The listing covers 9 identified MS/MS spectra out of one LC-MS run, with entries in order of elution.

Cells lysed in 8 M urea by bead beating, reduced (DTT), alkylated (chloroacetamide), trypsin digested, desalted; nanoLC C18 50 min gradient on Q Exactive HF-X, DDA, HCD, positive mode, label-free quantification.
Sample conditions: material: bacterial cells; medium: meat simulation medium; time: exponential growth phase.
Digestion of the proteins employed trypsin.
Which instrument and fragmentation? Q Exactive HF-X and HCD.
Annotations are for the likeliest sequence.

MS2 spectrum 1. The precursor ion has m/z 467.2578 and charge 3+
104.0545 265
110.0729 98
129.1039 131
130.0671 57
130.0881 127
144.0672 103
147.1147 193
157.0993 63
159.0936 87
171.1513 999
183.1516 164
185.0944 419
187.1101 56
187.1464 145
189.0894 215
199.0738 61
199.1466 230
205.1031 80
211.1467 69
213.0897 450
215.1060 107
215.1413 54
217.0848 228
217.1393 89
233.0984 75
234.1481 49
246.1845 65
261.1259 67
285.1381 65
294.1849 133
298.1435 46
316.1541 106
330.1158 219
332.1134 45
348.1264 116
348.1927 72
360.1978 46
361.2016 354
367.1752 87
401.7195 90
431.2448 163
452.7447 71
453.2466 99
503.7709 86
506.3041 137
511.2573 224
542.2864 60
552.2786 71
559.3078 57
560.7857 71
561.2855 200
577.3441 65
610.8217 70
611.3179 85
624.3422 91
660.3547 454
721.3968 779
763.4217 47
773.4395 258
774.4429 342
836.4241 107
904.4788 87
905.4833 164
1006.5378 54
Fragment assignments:
mz,ion
147.1147,y1+
246.1845,y2+
506.3041,y4+
577.3441,y5+
763.4217,y6+
211.1467,b2+
129.1039,y1-H2O+
130.0881,y1-NH3+
183.1516,a2+
110.0729,imm. H
159.0936,imm. W
Top candidate: PLSHTTWAPYVK
Confidence: 0.90
Elemental formula: C67H98N16O17 | Protein's organism: Leuconostoc gasicomitatum

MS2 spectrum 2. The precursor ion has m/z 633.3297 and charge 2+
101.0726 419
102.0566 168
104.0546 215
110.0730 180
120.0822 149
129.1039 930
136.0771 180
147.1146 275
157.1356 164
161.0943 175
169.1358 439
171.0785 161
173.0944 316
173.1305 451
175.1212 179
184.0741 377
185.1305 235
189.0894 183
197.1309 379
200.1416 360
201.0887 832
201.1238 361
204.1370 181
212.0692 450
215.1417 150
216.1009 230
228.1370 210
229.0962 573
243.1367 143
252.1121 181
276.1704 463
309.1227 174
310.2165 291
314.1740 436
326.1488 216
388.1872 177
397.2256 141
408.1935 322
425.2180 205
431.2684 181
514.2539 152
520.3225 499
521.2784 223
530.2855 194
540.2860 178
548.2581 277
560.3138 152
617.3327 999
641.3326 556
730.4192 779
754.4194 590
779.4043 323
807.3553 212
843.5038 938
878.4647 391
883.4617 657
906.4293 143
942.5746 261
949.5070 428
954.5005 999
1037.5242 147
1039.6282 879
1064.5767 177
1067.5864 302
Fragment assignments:
mz,ion
147.1146,y1+
779.4043,y6+
878.4647,y7+
949.5070,y8+
189.0894,b2+
388.1872,b4+
129.1039,y1-H2O+
530.2855,y9-H2O++
171.0785,b2-H2O+
161.0943,a2+
101.0726,imm. Q
102.0566,imm. E
120.0822,imm. F
Top candidate: TSQAVDELQFK
Confidence: 0.90
Elemental formula: C55H88N14O20 | Protein's organism: Leuconostoc gelidum

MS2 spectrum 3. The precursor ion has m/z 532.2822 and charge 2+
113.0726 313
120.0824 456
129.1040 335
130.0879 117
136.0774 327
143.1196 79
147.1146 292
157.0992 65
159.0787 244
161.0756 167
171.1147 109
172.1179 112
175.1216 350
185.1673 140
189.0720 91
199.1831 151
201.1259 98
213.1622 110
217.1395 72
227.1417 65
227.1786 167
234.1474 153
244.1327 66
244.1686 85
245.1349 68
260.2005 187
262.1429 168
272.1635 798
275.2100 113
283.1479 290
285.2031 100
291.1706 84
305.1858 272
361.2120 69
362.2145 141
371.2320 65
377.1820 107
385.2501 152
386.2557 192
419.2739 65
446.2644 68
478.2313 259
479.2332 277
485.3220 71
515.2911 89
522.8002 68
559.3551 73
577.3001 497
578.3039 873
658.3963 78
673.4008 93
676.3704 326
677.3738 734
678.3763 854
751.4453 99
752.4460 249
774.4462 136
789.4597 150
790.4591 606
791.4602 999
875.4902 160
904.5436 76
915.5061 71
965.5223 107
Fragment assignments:
mz,ion
147.1146,y1+
260.2005,y2+
446.2644,y4+
559.3551,y5+
673.4008,y6+
774.4462,y7+
875.4902,y8+
189.0720,b2+
129.1040,y1-H2O+
130.0879,y1-NH3+
161.0756,a2+
Top candidate: GMTTNLADLK
Confidence: 0.90
Elemental formula: C44H78N12O16S | Protein's organism: Leuconostoc gasicomitatum
Apparently also in the isolation window: TGILVVTSDR (2+), giving b2+ 159.0787, y1+ 175.1216, b3+ 272.1635, y3+ 377.1820, b4+ 385.2501, y4+ 478.2313, y5+ 577.3001, y6+ 676.3704, y7+ 789.4597

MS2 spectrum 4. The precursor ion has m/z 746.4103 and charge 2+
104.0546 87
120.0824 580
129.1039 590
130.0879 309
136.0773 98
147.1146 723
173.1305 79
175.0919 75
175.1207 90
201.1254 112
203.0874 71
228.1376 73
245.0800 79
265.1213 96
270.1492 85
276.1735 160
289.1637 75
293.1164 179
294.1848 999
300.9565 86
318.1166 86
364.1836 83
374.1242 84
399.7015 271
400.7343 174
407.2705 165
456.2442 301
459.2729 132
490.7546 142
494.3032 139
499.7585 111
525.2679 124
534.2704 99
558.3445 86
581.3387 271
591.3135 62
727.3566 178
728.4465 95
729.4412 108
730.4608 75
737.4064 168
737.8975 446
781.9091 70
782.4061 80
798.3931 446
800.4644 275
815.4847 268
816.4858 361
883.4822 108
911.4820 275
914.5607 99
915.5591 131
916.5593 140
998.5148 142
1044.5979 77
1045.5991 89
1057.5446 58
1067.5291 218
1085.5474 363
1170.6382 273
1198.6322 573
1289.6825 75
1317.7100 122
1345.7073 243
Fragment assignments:
mz,ion
147.1146,y1+
294.1848,y2+
407.2705,y3+
494.3032,y4+
581.3387,y5+
727.3566,b6+
364.1836,b6++
798.3931,b7+
399.7015,b7++
911.4820,b8+
456.2442,b8++
998.5148,b9+
499.7585,b9++
1085.5474,b10+
1198.6322,b11+
1345.7073,b12+
129.1039,y1-H2O+
130.0879,y1-NH3+
276.1735,y2-H2O+
490.7546,b9-H2O++
1067.5291,b10-H2O+
534.2704,b10-H2O++
883.4822,a8+
1170.6382,a11+
1317.7100,a12+
737.4064,p-H2O++
737.8975,p-NH3++
173.1305,IS-CO internal
201.1254,IS internal
120.0824,imm. F
Top candidate: RVNNNEAISSLFK
Confidence: 0.99
Elemental formula: C64H106N20O21
Apparently also in the isolation window: MADEEVSGLVAVNR (2+), giving y1+ 175.1207, b2+ 203.0874, y2+ 289.1637, b3+ 318.1166, y4+ 459.2729, y5+ 558.3445, y7+ 728.4465, y8+ 815.4847

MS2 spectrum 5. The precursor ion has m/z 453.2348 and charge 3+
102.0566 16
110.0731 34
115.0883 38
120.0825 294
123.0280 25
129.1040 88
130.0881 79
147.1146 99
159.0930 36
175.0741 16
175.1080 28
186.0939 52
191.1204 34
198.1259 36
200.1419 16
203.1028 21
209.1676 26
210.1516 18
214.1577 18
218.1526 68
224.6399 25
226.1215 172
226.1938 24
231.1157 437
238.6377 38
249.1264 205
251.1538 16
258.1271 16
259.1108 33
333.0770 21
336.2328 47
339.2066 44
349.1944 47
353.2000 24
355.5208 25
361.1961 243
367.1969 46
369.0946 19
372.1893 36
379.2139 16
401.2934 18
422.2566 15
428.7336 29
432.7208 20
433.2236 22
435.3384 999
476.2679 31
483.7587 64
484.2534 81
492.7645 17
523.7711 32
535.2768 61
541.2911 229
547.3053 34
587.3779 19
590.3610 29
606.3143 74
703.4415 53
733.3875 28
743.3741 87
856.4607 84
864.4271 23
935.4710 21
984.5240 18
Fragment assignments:
mz,ion
147.1146,y1+
218.1526,y2+
349.1944,y3+
535.2768,y4+
606.3143,y5+
743.3741,y6+
372.1893,y6++
856.4607,y7+
428.7336,y7++
984.5240,y8+
492.7645,y8++
541.2911,y9++
361.1961,y9+++
129.1040,y1-H2O+
130.0881,y1-NH3+
200.1419,y2-H2O+
484.2534,y8-NH3++
259.1108,b2-H2O+
102.0566,a1+
249.1264,a2+
339.2066,PQI internal
379.2139,QIH internal
476.2679,PQIH internal
547.3053,PQIHA internal
733.3875,PQIHAW internal
110.0731,imm. H
120.0825,imm. F
159.0930,imm. W
Top candidate: EFPQIHAWMAK
Confidence: 0.99
Elemental formula: C64H92N16O15S

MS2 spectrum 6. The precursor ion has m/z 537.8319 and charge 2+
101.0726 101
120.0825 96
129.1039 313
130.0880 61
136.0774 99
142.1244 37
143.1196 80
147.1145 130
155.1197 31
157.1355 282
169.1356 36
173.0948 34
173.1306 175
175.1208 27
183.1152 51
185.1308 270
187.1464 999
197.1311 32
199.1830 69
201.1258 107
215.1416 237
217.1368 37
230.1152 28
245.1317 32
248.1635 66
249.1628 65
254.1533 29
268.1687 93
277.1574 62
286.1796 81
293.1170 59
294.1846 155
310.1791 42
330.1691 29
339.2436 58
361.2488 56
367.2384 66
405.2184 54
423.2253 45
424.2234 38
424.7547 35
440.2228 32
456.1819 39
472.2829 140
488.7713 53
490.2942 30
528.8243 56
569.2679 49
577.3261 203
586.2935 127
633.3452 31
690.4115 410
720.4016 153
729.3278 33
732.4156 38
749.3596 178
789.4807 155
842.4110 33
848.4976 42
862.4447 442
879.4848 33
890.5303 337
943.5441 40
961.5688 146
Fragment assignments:
mz,ion
147.1145,y1+
248.1635,y2+
361.2488,y3+
490.2942,y4+
577.3261,y5+
690.4115,y6+
789.4807,y7+
890.5303,y8+
961.5688,y9+
185.1308,b2+
286.1796,b3+
129.1039,y1-H2O+
130.0880,y1-NH3+
472.2829,y4-H2O+
268.1687,b3-H2O+
367.2384,b4-H2O+
157.1355,a2+
528.8243,p-H2O++
330.1691,ISE internal
Top candidate: IATVISELTK
Confidence: 0.99
Elemental formula: C48H87N11O16

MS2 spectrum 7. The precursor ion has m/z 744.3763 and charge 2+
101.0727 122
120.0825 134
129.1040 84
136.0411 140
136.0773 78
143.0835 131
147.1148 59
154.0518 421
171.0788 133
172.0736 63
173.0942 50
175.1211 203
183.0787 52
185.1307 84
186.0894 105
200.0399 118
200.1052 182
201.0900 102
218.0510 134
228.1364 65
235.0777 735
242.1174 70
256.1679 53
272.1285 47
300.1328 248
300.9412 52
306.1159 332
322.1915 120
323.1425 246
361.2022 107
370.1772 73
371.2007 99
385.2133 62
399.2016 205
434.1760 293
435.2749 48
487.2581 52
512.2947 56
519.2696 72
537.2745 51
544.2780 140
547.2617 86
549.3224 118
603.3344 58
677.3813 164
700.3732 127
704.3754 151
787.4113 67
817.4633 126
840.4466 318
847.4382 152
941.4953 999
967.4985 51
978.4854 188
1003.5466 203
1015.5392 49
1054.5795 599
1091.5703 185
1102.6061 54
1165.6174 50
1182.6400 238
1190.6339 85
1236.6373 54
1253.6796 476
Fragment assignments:
mz,ion
175.1211,y1+
322.1915,y2+
435.2749,y3+
549.3224,y4+
677.3813,y5+
840.4466,y6+
941.4953,y7+
1054.5795,y8+
1182.6400,y9+
1253.6796,y10+
235.0777,b2+
306.1159,b3+
434.1760,b4+
547.2617,b5+
1165.6174,y9-NH3+
171.0788,b2-CH4SO+
242.1174,b3-CH4SO+
370.1772,b4-CH4SO+
519.2696,a5+
200.1052,AQ internal
228.1364,NL internal
101.0727,imm. Q
120.0825,imm. F
136.0773,imm. Y
Top candidate: SM[+15.9949]AQITYQNLFR
Confidence: 0.99
Elemental formula: C65H102N18O20S

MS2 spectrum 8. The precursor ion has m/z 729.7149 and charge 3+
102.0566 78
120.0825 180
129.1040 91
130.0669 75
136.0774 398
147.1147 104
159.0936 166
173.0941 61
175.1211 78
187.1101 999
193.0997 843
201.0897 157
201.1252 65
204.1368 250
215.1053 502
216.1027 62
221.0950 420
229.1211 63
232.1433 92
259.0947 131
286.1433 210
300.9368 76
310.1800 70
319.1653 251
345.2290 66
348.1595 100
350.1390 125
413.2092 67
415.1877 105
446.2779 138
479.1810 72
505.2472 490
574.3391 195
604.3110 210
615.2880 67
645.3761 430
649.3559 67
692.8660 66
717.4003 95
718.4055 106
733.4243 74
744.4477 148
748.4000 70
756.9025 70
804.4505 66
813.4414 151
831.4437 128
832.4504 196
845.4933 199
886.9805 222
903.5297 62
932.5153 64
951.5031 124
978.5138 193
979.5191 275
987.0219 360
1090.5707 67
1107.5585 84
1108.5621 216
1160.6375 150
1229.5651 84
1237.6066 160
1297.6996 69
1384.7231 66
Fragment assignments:
mz,ion
175.1211,y1+
232.1433,y2+
345.2290,y3+
446.2779,y4+
574.3391,y5+
645.3761,y6+
744.4477,y7+
845.4933,y8+
1160.6375,y11+
1297.6996,y12+
649.3559,y12++
1384.7231,y13+
692.8660,y13++
756.9025,y14++
813.4414,y15++
886.9805,y16++
951.5031,y17++
987.0219,y18++
215.1053,b2+
286.1433,b3+
415.1877,b4+
1229.5651,b11+
615.2880,b11++
978.5138,y18-NH3++
505.2472,b9-H2O++
187.1101,a2+
173.0941,AE-CO internal
201.0897,AE internal
201.1252,TV internal
216.1027,QS internal
229.1211,DI internal
348.1595,AEF internal
102.0566,imm. E
120.0825,imm. F
Top candidate: DVAEFIQSHSDITVAQTIGR
Confidence: 0.99
Elemental formula: C94H151N27O33

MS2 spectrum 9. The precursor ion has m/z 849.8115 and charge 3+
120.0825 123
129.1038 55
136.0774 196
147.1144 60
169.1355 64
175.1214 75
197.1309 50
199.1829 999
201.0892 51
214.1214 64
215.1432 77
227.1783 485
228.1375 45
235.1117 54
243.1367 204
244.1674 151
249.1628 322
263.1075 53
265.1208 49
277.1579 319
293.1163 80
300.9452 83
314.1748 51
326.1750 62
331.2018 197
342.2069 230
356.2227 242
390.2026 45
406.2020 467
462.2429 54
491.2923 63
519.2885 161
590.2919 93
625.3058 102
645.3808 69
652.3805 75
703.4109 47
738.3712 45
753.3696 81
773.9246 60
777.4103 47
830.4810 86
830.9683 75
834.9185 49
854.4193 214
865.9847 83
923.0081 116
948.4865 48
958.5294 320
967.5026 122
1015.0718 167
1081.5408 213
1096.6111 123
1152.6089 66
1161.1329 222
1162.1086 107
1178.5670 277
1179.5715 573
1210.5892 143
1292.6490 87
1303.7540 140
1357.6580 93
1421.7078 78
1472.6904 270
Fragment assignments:
mz,ion
175.1214,y1+
1303.7540,y11+
652.3805,y11++
773.9246,y13++
865.9847,y15++
958.5294,y17++
1015.0718,y18++
1096.6111,y19++
1161.1329,y20++
227.1783,b2+
356.2227,b3+
519.2885,b4+
703.4109,b6+
923.0081,b16++
1152.6089,y20-NH3++
199.1829,a2+
491.2923,a4+
326.1750,PID internal
406.2020,IEY internal
120.0825,imm. F
136.0774,imm. Y
Top candidate: LIEYIANALNEPIDKFSTNIIR
Confidence: 0.90
Elemental formula: C116H187N29O35 | Protein's organism: Leuconostoc gelidum
Apparently also in the isolation window: LIDFENLTQYMSPK (2+), giving y1+ 147.1144, y2+ 244.1674, y3+ 331.2018, b3+ 342.2069, y4+ 462.2429, y5+ 625.3058, y6+ 753.3696, y7+ 854.4193, y8+ 967.5026, y10+ 1210.5892, y11+ 1357.6580, y12+ 1472.6904